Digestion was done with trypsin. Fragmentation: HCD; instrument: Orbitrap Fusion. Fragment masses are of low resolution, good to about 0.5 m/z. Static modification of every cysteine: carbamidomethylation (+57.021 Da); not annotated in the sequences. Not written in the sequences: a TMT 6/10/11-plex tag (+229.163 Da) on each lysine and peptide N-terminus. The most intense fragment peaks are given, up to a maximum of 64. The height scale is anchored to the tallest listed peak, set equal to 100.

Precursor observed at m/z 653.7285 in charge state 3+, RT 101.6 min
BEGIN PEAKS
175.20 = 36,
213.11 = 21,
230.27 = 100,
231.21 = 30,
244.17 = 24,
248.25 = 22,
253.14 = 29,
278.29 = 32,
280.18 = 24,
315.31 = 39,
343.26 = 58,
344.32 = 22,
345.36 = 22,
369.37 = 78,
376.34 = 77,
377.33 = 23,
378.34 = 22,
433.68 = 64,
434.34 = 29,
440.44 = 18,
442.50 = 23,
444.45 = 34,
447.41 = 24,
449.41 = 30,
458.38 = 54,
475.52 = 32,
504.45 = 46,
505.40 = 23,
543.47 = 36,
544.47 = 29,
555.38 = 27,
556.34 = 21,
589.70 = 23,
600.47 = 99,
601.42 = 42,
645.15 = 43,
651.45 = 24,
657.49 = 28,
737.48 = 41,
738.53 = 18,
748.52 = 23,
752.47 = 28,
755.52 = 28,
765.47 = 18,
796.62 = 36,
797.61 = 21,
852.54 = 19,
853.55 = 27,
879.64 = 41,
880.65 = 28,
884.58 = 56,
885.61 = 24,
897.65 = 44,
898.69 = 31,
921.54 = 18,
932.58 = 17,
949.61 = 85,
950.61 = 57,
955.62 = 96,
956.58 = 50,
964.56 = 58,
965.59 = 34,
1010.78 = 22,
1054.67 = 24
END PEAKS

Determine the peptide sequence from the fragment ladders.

The precursor m/z of 653.7285 at charge 3+ translates to a neutral mass of 1958.164 Da.

The y series is read from the C-terminus and starts from water plus a proton (19.018):
y1 376.34: +357.32 = K(+229.16)
y2 504.45: +128.11 = Q
y3 651.45: +147.00 = F
y4 765.47: +114.02 = N
y5 852.54: +87.07 = S
y6 949.61: +97.07 = P
From the final y ion to the whole peptide (MH+): 1009.56 = a gap (residues unknown)

b ions: N-terminus first, starting mass one proton (1.007):
b1 343.26: +342.25 = L/I with the terminal +229.16
b2 444.45: +101.19 = T
b3 543.47: +99.02 = V
b4 600.47: +57.00 = G
b6 796.62: +196.15 = tentatively P + V, order unknown
b7 897.65: +101.03 = T
b8 1010.78: +113.13 = L/I

Result: LTVG[196.15 Da]TLPSNFQK, incomplete where a mass is shown. Mass does not tell L from I, so L stands for either.

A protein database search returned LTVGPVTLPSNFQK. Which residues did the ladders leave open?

196.15 Da is PV, whose residues add up to 196.121.
The whole peptide comes to 1958.161 Da, against 1958.164 measured.

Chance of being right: 99%
Fragment ions: 376.34 y1 +K; 504.45 y2 +Q; 651.45 y3 +F; 765.47 y4 +N; 852.54 y5 +S; 949.61 y6 +P; 475.52 y6^2; 343.26 b1 +L; 444.45 b2 +T; 543.47 b3 +V; 600.47 b4 +G; 796.62 b6 +PV; 897.65 b7 +T; 449.41 b7^2; 1010.78 b8 +L; 748.52 y4-NH3; 932.58 y6-NH3; 440.44 b7-H2O^2; 315.31 a1; 377.33 y1 M+1; 601.42 b4 M+1; 797.61 b6 M+1; 898.69 b7 M+1; 950.61 y6 M+1